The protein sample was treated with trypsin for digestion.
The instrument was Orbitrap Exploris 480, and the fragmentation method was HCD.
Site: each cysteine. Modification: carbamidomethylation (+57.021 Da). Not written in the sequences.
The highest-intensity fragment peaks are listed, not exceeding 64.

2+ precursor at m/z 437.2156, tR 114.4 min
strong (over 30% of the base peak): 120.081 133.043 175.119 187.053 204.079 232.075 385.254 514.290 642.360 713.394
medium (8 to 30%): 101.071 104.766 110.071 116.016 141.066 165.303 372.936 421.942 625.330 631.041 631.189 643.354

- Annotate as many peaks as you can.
  m/z 101.071: Q immonium
m/z 133.043: a_1
m/z 175.119: y_1
m/z 204.079: a_2
m/z 232.075: b_2
m/z 385.254: y_3
m/z 514.290: y_4
m/z 625.330: y_5-NH3
m/z 642.360: y_5
m/z 713.394: y_6

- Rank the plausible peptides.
  CAQEPLR [0.99]